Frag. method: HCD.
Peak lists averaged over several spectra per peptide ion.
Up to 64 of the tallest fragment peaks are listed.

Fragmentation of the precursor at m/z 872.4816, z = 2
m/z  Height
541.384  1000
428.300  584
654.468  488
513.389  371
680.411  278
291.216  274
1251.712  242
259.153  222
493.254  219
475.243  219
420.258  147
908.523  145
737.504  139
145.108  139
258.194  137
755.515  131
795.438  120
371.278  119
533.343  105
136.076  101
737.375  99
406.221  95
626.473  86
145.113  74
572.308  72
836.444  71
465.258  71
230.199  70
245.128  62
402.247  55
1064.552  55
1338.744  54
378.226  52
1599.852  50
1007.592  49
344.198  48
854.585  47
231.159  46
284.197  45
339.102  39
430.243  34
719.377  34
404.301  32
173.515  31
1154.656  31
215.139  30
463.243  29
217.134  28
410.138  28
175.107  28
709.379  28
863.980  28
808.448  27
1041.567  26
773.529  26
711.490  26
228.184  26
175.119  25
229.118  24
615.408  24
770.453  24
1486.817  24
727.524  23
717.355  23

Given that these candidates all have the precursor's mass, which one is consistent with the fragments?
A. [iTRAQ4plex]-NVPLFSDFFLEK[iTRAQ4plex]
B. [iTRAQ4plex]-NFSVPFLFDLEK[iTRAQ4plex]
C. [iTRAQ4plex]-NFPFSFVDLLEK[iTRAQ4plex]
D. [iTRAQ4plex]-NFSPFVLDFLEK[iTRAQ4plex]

D
Matches (b and y ions) = 6 for A, 11 for B, 8 for C and 16 for D.

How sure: confident, 99%
Assigned peaks: y1 291.216, y2 420.258, y3 533.343, y4 680.411, y5 795.438, y6 908.523, y7 1007.592, y8 1154.656, y9 1251.712, y10 1338.744, b1 259.153, b2 406.221, b3 493.254, b5 737.375, b6 836.444, b8 1064.552, y2-18 402.247, b3-18 475.243, a1 231.159, a2 378.226, a3 465.258, a5 709.379, a6 808.448, int PFV 344.198, int PFVLD 572.308, int PFVLDF 719.377, cleaved tag 145.108